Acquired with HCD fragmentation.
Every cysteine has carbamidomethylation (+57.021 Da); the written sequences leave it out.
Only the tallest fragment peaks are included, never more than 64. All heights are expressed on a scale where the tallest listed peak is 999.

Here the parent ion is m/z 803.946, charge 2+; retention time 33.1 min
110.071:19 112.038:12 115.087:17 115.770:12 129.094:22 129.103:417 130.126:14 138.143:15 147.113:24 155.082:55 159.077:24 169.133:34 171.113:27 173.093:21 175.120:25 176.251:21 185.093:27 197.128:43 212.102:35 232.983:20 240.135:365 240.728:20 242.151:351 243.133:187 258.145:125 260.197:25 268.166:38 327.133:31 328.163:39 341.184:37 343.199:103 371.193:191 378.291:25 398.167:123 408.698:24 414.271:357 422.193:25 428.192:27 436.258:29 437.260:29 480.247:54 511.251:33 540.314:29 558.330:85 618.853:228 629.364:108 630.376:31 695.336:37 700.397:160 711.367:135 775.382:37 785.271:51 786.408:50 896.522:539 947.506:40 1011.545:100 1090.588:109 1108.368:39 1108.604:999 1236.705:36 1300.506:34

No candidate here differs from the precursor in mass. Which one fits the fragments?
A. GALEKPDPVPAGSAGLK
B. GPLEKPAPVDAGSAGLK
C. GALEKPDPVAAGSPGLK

Candidate C, GALEKPDPVAAGSPGLK. Matched ions (b and y): 11 for A, 4 for B and 14 for C.

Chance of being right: 0.99
Peak assignments:
y1-H2O: 129.103
y1: 147.113
int PG: 155.082
int PV-CO: 169.133
int VA: 171.113
int SP: 185.093
int PV: 197.128
int EK-H2O: 240.135
b3: 242.151
int LE: 243.133
int EK: 258.145
y2: 260.197
int PVA: 268.166
int KPD: 341.184
a4: 343.199
b4: 371.193
y4: 414.271
int PDPVA: 480.247
y6-H2O: 540.314
y6: 558.330
y13 2+: 618.853
y7: 629.364
y8: 700.397
b7: 711.367
y10: 896.522
y11: 1011.545
y12-H2O: 1090.588
y12: 1108.604
y13: 1236.705